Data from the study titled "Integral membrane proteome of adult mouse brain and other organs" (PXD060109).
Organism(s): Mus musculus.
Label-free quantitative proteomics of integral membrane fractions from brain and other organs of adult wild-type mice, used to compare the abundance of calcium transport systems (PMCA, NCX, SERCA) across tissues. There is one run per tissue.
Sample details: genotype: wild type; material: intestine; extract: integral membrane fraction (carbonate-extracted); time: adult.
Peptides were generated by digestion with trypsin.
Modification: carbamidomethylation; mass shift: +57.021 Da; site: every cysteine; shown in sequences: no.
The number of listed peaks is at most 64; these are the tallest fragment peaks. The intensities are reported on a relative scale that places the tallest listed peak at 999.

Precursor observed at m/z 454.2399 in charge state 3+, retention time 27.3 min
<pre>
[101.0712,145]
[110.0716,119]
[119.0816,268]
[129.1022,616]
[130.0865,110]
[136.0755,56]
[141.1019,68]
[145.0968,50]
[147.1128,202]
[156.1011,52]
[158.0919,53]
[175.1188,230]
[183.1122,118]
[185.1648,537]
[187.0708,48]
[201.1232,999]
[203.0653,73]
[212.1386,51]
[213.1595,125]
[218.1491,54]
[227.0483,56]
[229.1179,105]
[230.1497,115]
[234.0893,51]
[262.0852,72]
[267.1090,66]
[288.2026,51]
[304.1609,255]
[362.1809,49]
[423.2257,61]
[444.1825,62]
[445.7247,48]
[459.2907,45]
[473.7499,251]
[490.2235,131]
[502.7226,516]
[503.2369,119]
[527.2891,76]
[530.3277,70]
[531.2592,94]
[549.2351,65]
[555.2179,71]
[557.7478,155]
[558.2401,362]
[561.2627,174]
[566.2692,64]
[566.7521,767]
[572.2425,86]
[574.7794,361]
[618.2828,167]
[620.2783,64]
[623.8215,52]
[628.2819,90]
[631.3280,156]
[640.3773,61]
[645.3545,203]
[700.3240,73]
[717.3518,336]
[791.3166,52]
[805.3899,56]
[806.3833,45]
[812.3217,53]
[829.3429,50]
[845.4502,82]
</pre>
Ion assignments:
  147.1128 y1
  618.2828 y5
  717.3518 y6
  845.4502 y7
  423.2257 y7 2+
  473.7499 y8 2+
  531.2592 y9 2+
  574.7794 y10 2+
  631.3280 y11 2+
  213.1595 b2
  129.1022 y1-H2O
  130.0865 y1-NH3
  700.3240 y6-NH3
  566.2692 y10-NH3 2+
  185.1648 a2
  101.0712 Imm-Q
Proposed peptide: VLSDTKVDNNQK (0.99)
Elemental formula: C56H97N17O22; Precursor error: -1.1 ppm; Matched intensity: 34%; From protein: ATP-binding cassette sub-family C member 3 (Abcc3, B2RX12); Organism: Mus musculus; Observed mass: 1359.698 Da